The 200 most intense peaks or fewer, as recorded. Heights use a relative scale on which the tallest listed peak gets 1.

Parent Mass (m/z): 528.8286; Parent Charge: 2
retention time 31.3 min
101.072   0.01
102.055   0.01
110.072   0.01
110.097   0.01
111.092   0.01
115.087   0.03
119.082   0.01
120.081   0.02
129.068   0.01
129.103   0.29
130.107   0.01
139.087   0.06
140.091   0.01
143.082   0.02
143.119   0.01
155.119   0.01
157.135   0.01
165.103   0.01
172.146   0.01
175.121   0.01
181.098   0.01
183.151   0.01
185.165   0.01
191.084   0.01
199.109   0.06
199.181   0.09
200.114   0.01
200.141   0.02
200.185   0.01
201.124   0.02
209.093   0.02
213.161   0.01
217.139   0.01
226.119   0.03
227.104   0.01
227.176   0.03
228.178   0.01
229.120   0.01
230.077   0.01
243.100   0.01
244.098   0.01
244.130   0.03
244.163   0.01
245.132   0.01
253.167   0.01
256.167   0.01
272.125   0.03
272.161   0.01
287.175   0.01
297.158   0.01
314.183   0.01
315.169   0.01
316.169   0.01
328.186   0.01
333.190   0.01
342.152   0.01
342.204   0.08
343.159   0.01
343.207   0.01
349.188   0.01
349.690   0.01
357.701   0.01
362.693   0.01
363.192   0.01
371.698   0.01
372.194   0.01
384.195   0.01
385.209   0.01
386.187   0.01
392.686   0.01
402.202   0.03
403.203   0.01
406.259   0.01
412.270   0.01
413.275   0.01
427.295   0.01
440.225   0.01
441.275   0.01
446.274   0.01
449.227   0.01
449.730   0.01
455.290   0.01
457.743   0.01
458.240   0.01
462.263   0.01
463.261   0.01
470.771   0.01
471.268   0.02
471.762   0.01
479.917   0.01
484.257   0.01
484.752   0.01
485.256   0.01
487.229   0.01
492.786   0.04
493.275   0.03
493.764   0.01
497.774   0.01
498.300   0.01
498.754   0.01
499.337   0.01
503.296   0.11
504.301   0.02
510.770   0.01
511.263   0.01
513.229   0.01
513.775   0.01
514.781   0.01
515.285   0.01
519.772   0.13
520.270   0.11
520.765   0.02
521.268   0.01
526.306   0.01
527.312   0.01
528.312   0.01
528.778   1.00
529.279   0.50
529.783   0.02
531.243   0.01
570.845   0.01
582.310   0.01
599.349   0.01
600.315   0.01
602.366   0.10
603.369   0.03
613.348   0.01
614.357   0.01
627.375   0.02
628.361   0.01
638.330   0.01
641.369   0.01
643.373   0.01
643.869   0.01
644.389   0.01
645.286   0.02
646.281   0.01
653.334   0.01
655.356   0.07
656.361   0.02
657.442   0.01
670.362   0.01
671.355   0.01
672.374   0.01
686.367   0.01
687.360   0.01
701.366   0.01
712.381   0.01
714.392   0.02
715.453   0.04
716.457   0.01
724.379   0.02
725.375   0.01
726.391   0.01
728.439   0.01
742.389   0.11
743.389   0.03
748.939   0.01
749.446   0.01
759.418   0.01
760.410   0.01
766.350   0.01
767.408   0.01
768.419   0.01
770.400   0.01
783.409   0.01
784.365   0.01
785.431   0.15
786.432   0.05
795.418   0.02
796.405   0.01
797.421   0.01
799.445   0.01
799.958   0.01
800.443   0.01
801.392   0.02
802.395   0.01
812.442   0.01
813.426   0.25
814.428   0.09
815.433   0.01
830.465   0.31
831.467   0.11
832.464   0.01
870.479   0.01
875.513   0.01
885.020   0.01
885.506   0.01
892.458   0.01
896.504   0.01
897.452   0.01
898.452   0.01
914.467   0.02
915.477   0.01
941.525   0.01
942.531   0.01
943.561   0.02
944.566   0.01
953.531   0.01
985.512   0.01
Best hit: LLDIVGLASR
Confidence: confident
Elemental formula: C47H85N13O14 | Theoretical neutral mass: 1055.6339 Da | Explained intensity: 12% | Bond coverage: 8 of 9 | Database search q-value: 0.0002 | Precursor neutral mass: 1055.643 Da | Order taken from the database: A8-S9
Peaks accounted for: 175.121 [y1] | 199.181 [a2] | 200.185 [a2 isotope] | 227.176 [b2] | 228.178 [b2 isotope] | 272.161 [int. LAS] | 328.186 [int. DIV] | 333.190 [y3] | 342.204 [b3] | 343.207 [b3 isotope] | 385.209 [int. DIVG] | 427.295 [a4] | 441.275 [int. LDIV] | 446.274 [y4] | 455.290 [b4] | 503.296 [y5] | 504.301 [y5 isotope] | 602.366 [y6] | 603.369 [y6 isotope] | 715.453 [y7] | 716.457 [y7 isotope] | 943.561 [y9] | 944.566 [y9 isotope]

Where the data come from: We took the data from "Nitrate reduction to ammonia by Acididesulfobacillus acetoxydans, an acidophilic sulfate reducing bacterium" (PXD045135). Derived from Acididesulfobacillus acetoxydans. Conditions of this sample: strain: DSM 29876; material: cells; medium: anoxic basal medium with glycerol and yeast extract; time: mid-exponential phase; treatment: sulfate as electron acceptor (20 mM sulfate). Enzyme used for proteolysis: trypsin. The fragmentation method was HCD, and the measurements were made on Orbitrap Exploris 480.